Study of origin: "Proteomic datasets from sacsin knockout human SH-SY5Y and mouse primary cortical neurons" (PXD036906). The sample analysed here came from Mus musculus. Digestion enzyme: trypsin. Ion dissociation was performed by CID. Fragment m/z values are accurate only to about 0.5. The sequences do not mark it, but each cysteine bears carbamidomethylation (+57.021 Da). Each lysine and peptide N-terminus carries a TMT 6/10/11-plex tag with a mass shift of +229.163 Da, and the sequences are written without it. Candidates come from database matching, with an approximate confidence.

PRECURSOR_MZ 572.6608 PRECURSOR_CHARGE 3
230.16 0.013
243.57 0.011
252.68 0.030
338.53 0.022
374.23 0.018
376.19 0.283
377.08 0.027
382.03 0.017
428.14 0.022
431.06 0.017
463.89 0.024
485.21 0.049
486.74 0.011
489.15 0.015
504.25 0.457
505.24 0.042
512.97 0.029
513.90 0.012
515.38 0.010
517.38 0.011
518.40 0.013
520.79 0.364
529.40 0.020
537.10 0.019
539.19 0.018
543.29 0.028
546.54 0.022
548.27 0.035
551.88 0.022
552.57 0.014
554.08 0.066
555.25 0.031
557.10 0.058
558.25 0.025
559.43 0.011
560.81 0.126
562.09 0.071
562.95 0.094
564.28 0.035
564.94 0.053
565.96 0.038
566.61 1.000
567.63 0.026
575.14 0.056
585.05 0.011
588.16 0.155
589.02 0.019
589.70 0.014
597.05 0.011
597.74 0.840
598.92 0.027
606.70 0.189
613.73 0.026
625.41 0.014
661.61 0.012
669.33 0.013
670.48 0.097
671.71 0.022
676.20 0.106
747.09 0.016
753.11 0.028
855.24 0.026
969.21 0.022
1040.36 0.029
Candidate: ESAAPGLNATAQK (prob. 0.99)
Calculated monoisotopic mass: 1714.9619 Da; Precursor error: -0.8 ppm; Share of listed intensity explained: 77%; Backbone bonds with an ion: 7 of 12; Precursor neutral mass: 1714.961 Da; Order taken from the database: E1-A4, P5-L7
Peak identities: 252.68 y2++, 338.53 y4++, 376.19 y1+, 377.08 y1+ M+1, 485.21 b8++, 504.25 y2+, 505.24 y2+ M+1, 520.79 b9++, 564.94 y9++, 566.61 prec-H2O+++, 575.14 y3+, 588.16 b4+, 589.02 b4+ M+1, 597.74 b11-H2O++, 606.70 b11++, 670.48 y12-H2O++ or b12++, 676.20 y4+, 855.24 b7+, 969.21 b8+, 1040.36 b9+